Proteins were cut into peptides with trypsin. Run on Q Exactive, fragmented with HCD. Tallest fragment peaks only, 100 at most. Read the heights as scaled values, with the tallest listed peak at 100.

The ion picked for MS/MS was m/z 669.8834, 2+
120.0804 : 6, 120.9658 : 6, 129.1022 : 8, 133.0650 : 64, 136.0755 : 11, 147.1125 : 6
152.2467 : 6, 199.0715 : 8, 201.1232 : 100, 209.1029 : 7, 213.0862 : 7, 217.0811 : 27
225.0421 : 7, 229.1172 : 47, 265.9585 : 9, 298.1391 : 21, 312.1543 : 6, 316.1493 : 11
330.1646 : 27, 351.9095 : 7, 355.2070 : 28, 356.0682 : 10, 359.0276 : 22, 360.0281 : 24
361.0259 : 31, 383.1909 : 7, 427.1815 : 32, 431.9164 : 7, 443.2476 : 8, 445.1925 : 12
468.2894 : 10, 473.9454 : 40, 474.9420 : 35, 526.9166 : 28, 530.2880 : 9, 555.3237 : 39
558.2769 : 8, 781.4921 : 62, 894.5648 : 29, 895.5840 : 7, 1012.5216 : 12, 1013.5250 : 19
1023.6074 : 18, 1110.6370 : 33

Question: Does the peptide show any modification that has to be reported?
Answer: Nope.

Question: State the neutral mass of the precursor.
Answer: A neutral mass of 1337.752 Da follows from (m/z − 1.00728) × 2.

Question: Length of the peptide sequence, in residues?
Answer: It contains 12 residues.

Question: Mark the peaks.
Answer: y1 +K at 147.1125 | y3 +HA at 355.2070 | y4 +L at 468.2894 | y5 +S at 555.3237 | y7 +LI at 781.4921 | y8 +I at 894.5648 | y9 +E at 1023.6074 | y10 +S at 1110.6370 | b2 +DL at 229.1172 | b3 +S at 316.1493 | b4 +E at 445.1925 | b5 +I at 558.2769 | y1-H2O at 129.1022 | b3-H2O at 298.1391 | b4-H2O at 427.1815 | a2 at 201.1232 | internal-SE-H2O at 199.0715 | internal-HA at 209.1029 | internal-SE at 217.0811 | internal-LSE-H2O at 312.1543 | internal-LSE at 330.1646 | internal-LSEI at 443.2476

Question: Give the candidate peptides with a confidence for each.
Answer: DLSEILISLHAK
Match probability: 99%

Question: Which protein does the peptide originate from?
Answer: HDA1 complex subunit 2 (HDA2, Q06629), residues 24 to 35.

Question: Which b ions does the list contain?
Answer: b2, b3, b4 and b5.